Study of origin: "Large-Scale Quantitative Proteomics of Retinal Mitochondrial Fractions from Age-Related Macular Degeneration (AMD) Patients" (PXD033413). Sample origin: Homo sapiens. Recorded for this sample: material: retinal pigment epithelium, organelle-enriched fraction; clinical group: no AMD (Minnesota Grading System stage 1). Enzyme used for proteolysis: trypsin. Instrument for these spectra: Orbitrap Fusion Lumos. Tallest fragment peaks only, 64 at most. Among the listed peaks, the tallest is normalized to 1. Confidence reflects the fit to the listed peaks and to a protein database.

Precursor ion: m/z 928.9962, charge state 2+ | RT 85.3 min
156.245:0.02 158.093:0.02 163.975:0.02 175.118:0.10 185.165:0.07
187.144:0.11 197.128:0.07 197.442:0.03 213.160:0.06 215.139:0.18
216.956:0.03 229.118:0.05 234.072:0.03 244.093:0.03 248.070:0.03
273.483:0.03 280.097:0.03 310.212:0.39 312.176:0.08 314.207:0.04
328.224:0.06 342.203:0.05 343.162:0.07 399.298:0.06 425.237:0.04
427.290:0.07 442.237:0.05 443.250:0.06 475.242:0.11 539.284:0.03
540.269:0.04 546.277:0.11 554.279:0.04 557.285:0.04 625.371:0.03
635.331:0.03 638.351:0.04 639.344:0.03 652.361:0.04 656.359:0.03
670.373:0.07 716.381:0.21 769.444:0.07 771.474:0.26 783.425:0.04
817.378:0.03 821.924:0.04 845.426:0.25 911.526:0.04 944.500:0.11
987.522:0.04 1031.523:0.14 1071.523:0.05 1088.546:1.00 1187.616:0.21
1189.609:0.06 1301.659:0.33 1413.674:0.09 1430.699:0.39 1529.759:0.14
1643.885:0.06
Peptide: ITIVENVGSVEGLAYHR (almost certain)
Modified residues: none
Precursor mass error: -0.7 ppm
From protein: Prolow-density lipoprotein receptor-related protein 1 (LRP1, Q07954)
Position in protein: 2276-2292
Protein's organism: Homo sapiens
Stretches of unproven order: I1-T2, G12-L13
Assignments: y1 at 175.118, y2 at 312.176, y3 at 475.242, y4 at 546.277, y6 at 716.381, y7 at 845.426, y8 at 944.500, y9 at 1031.523, y10 at 1088.546, y11 at 1187.616, y12 at 1301.659, y13 at 1430.699, y14 at 1529.759, y15++ at 821.924, b2 at 215.139, b3 at 328.224, b4 at 427.290, b6 at 670.373, b7 at 769.444, y1-NH3 at 158.093, y10-NH3 at 1071.523, y13-NH3 at 1413.674, b2-H2O at 197.128, b3-H2O at 310.212, b6-H2O at 652.361, a2 at 187.144, a4 at 399.298, internal-IV-CO at 185.165, internal-IV at 213.160, internal-VE at 229.118, internal-EN at 244.093, internal-TIV at 314.207, internal-IVE at 342.203, internal-VEN at 343.162, internal-TIVE at 443.250